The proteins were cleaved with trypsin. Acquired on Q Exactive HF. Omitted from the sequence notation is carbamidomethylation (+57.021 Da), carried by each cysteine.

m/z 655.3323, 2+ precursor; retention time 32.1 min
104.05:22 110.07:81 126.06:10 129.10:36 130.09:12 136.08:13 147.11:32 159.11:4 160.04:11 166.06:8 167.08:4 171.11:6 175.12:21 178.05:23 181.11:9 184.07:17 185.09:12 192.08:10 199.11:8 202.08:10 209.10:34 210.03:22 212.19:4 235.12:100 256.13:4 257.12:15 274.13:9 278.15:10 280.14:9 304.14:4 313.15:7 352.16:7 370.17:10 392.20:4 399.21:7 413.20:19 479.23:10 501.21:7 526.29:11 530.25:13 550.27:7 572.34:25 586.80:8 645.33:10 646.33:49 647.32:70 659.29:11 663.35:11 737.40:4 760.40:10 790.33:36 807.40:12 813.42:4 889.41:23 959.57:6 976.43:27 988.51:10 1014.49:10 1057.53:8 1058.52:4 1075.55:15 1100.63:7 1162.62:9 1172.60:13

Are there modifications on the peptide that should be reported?
No, none.

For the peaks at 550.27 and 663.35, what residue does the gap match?
The interval measures 113.08 and matches leucine or isoleucine (L/I), residue mass 113.08.

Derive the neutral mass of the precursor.
Subtract 1.00728 from the m/z and multiply the result by 2: 1308.650 Da.

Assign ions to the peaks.
147.11 -> y1, 278.15 -> y2, 392.20 -> y3, 479.23 -> y4, 647.32 -> y6, 988.51 -> y9, 1075.55 -> y10, 1172.60 -> y11, 586.80 -> y11++, 235.12 -> b2, 550.27 -> b5, 663.35 -> b6, 760.40 -> b7, 129.10 -> y1-H2O, 130.09 -> y1-NH3, 1057.53 -> y10-H2O, 1058.52 -> y10-NH3, 304.14 -> b3-H2O, 645.33 -> b6-H2O, 813.42 -> b8-H2O, 1014.49 -> b10-H2O, 646.33 -> precursor-H2O++, 167.08 -> PS-H2O internal, 184.07 -> SN-H2O internal, 185.09 -> PS internal, 202.08 -> SN internal, 256.13 -> PAS internal, 370.17 -> PASN internal, 413.20 -> PSVE internal, 501.21 -> PASNM internal, 526.29 -> PSVEI internal, 104.05 -> immonium M, 110.07 -> immonium H

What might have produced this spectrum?
HPSVEIPASNMK, very high

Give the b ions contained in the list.
b2, b5, b6 and b7.